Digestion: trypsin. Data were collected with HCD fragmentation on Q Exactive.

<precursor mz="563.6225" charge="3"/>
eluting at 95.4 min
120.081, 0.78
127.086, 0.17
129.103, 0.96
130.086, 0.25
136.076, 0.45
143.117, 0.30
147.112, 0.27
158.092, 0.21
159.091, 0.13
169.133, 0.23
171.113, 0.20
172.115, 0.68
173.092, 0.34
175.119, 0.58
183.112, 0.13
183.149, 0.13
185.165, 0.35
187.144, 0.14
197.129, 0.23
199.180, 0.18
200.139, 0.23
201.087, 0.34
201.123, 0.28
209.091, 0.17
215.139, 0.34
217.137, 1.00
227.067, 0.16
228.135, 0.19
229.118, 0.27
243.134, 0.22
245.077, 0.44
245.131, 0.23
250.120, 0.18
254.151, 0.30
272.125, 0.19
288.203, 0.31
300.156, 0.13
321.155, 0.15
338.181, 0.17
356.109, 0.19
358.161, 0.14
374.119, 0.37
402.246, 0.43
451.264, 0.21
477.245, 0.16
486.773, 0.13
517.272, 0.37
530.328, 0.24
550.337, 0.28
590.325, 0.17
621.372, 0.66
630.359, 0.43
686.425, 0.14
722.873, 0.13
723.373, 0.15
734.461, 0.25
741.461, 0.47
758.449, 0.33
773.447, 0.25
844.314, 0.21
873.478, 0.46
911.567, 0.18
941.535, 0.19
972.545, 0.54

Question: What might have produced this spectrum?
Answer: MLEDEVVDKIDNLR, probability 0.99

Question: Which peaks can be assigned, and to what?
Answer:
mz,ion
158.092,y1-NH3
175.119,y1
217.137,a2
245.131,b2
288.203,y2
356.109,EDE-H2O internal
358.161,LED internal
374.119,EDE internal
402.246,y3
486.773,y8²⁺
517.272,y4
630.359,y5
722.873,y12²⁺
723.373,y12²⁺ M+1
758.449,y6
873.478,y7
972.545,y8

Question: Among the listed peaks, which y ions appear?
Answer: y1, y2, y3, y4, y5, y6, y7, y8 and y12.

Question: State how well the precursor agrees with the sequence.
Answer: The mass error is +0.3 ppm, as the calculated m/z is 563.6223.

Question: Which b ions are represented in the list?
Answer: b2.